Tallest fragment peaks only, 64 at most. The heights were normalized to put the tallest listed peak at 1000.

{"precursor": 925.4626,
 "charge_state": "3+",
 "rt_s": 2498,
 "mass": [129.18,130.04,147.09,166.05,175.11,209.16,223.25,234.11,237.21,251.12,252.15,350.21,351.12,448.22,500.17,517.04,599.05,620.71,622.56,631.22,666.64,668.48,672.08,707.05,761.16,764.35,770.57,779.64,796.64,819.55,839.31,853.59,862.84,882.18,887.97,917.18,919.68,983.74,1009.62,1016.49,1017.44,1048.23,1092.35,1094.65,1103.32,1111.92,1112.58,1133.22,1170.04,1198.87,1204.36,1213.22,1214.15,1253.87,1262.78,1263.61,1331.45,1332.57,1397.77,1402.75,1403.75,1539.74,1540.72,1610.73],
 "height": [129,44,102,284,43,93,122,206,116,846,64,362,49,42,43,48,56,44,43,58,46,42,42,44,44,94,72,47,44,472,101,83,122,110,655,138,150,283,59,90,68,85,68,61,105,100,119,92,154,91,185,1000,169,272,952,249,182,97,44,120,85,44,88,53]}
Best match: IHVSDQEIQNAHASLDDNRLEELK
Match confidence: 99%
Modifications: none; Elemental formula: C116H188N36O43; Theoretical neutral mass: 2773.3631 Da; Mass error: +1.0 ppm; Bond coverage: 16 of 23; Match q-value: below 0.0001; Observed mass: 2773.366 Da
Ions assigned: 147.09 = y1; 631.22 = y5; 1016.49 = y8; 666.64 = y11++; 1402.75 = y12; 1539.74 = y13; 1610.73 = y14; 862.84 = y15++; 983.74 = y17++; 1048.23 = y18++; 1111.92 = y19++; 1170.04 = y20++; 1213.22 = y21++; 1262.78 = y22++; 887.97 = y23+++; 251.12 = b2; 350.21 = b3; 839.31 = b22+++; 129.18 = y1-H2O; 500.17 = y4-H2O; 1103.32 = y19-H2O++; 1253.87 = y22-H2O++; 223.25 = a2; 1331.45 = y23++ or y11; 919.68 = parent-H2O+++; 351.12 = b3 13C; 1017.44 = y8 13C; 1403.75 = y12 13C

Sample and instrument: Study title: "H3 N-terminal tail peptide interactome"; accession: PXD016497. Biological source: Xenopus laevis. Sample details: material: egg extract; extract: biotinylated H3.3 N-terminal tail peptide pull-down, streptavidin beads. The sample was digested using trypsin. Setup: Orbitrap Fusion, HCD. Fragment masses are of low resolution, good to about 0.5 m/z.